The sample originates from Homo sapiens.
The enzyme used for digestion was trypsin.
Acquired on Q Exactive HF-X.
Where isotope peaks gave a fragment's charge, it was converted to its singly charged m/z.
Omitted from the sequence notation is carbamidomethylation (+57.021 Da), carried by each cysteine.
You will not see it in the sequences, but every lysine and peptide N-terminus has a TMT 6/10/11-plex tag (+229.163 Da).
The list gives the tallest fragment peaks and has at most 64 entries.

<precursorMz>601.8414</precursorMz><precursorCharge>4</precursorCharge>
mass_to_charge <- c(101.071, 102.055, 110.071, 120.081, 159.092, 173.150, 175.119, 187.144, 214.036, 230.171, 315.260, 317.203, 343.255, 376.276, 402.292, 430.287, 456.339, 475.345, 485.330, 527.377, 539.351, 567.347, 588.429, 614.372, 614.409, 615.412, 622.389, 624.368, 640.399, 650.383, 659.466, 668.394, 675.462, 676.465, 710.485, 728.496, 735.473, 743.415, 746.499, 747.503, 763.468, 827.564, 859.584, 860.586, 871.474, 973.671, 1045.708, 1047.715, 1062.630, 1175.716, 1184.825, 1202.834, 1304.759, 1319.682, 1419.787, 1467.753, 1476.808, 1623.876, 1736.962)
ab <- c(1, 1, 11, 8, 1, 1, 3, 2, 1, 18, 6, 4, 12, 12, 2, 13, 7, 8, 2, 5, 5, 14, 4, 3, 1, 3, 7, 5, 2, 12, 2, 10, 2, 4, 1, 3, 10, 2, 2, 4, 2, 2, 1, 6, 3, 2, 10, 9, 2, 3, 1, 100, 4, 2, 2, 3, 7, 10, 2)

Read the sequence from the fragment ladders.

The precursor at m/z 601.8414, charge 4+, has a neutral mass of 2403.336 Da.

y ladder from the C-terminus, baseline water + proton = 19.018:
y1 175.119: +156.101 = R
y ion 1062.630: +887.511 = a gap (residues unknown)
y ion 1175.716: +113.086 = L/I
y ion 1304.759: +129.043 = E
y ion 1419.787: +115.028 = D
y ion 1476.808: +57.021 = G
y ion 1623.876: +147.068 = F
y ion 1736.962: +113.086 = L/I
From the last y ion up to MH+: 667.38 = a gap (residues unknown)

b ions read from the N-terminal end; the starting point is a proton (1.007):
b1 317.203: +316.196 = S with the terminal +229.16
b2 430.287: +113.084 = L/I
b3 567.347: +137.060 = H
b4 668.394: +101.047 = T

What the steps support is SLHTLFGDEL[887.511 Da]R; they leave the rest open. I and L are not distinguished.

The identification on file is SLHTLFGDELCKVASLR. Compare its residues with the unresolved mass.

- C(+57.02)K(+229.16)VASL: calculated 887.510, observed 887.511
Whole peptide: calculated 2403.335 Da, measured 2403.336.

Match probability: 99%
Ions assigned: {"Imm-E": 102.055, "Imm-H": 110.071, "Imm-F": 120.081, "y1+": 175.119, "whole tag": 230.171, "b1+": 317.203, "a2+": 402.292, "b2+": 430.287, "a3+": 539.351, "b3+": 567.347, "a4+": 640.399, "b4-H2O+": 650.383, "b4+": 668.394, "b5-H2O+": 763.468, "y7+": 1062.630, "y8+": 1175.716, "y9+": 1304.759, "y10+": 1419.787, "y11+": 1476.808, "y12+": 1623.876, "y13+": 1736.962}